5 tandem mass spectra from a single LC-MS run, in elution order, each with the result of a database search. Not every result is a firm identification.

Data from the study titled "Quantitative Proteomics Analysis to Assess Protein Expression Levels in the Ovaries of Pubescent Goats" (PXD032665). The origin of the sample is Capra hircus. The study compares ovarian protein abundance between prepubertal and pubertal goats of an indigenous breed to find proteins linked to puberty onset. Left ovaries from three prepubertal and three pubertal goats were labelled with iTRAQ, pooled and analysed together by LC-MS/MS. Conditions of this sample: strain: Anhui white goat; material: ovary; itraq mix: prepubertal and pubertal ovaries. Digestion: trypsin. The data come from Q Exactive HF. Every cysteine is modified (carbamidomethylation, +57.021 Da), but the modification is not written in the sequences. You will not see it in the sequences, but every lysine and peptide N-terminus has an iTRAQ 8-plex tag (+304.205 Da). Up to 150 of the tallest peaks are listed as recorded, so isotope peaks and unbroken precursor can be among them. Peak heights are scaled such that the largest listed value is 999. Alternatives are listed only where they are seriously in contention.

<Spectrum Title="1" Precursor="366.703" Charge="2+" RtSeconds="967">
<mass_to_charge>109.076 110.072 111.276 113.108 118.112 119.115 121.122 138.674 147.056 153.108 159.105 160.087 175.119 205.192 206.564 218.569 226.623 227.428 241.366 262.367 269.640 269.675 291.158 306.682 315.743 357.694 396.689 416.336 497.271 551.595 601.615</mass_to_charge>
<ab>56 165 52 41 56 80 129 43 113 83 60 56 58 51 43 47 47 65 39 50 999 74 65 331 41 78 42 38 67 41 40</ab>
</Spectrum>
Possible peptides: none found

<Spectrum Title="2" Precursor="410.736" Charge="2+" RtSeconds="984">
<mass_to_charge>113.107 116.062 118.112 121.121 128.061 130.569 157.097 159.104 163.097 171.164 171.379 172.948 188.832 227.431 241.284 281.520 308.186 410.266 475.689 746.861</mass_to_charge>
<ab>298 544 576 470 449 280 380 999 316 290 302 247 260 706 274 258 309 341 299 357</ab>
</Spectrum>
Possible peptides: unassigned

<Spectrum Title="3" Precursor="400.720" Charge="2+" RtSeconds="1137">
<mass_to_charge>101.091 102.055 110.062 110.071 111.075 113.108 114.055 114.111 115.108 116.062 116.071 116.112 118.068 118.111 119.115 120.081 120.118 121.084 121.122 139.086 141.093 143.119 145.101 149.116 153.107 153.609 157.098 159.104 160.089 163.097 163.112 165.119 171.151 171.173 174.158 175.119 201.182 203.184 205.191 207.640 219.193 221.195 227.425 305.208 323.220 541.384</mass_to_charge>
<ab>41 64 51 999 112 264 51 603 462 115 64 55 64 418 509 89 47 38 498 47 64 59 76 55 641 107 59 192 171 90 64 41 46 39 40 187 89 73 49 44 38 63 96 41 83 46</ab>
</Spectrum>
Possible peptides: no confident match

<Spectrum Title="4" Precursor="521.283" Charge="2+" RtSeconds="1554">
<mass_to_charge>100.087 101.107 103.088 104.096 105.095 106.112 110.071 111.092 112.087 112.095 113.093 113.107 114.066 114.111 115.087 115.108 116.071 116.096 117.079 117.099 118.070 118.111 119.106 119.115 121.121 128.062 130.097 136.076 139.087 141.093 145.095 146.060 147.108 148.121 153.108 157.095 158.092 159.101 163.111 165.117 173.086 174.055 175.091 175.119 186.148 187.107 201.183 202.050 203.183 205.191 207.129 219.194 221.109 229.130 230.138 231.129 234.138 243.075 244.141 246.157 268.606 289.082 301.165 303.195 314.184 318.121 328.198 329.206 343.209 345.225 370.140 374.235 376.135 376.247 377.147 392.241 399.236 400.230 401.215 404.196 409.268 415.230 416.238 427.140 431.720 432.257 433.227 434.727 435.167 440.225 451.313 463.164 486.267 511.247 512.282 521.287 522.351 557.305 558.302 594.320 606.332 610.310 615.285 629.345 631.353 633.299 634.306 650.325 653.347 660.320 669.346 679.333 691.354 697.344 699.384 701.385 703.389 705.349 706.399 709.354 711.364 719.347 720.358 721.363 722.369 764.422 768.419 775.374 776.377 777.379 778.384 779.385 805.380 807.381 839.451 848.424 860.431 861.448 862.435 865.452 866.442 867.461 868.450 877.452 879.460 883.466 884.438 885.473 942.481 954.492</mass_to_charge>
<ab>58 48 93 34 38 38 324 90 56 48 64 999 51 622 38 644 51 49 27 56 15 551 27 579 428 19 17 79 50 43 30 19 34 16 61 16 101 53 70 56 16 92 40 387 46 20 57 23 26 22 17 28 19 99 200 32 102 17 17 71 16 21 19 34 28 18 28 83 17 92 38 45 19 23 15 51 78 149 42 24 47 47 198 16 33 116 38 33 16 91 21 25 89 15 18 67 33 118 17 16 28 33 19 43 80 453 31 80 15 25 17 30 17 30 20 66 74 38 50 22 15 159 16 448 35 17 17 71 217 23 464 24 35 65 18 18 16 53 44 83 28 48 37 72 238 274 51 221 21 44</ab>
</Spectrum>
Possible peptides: {"SMSSVAR": "likely, 70%"}
Peak identities: tag reporter (113.107), tag reporter (115.108), tag reporter (114.111), tag reporter (119.115), tag reporter (118.111), y6-NH3 (633.299), tag reporter (121.121), y1 (175.119), y4 (432.257), y1-NH3 (158.092), y2-NH3 (229.130), y3 (345.225), y6 (650.325), y2 (246.157), precursor^2 (521.287), R-NH3 immonium (112.087), b1 (392.241), b6 (867.461), y4-NH3 (415.230), b3 (610.310), y6-NH3+i (634.306), b4-H2O (679.333), b4 (697.344), y3-NH3 (328.198), tag reporter (119.106), precursor-H2O^2 (512.282)

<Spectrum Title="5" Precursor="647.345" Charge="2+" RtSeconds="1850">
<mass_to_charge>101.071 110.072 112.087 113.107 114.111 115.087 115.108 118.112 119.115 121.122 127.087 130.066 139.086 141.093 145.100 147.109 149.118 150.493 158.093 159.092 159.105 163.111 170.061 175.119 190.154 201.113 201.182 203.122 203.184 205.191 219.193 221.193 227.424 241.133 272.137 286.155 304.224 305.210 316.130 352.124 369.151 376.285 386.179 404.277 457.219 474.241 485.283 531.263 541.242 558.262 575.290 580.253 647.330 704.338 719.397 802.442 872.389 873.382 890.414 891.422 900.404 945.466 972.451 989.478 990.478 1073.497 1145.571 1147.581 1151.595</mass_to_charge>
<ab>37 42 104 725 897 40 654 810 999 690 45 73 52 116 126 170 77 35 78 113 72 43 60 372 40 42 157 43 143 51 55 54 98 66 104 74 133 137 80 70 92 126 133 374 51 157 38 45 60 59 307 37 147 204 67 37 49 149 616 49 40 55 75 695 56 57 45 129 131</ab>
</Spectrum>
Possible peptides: {"VWETANNR": "probable, 85%"}
Molecular formula: C49[13C]7H88N17[15N]O17
Bonds covered: 5 of 7
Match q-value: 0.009
Peak identities: tag reporter (119.115), tag reporter (114.111), tag reporter (118.112), tag reporter (113.107), tag reporter (121.122), tag reporter (115.108), y7 (890.414), b1 (404.277), y1 (175.119), y5 (575.290), y6 (704.338), y4 (474.241), y7-NH3 (873.382), y3-NH3 (386.179), a1 (376.285), W immonium (159.092), R-NH3 immonium (112.087), y2-NH3 (272.137), internal WE (316.130), y1-NH3 (158.093), b3 (719.397), y5-NH3 (558.262), y4-NH3 (457.219), y7-H2O (872.389), y7+i (891.422), b4-H2O (802.442)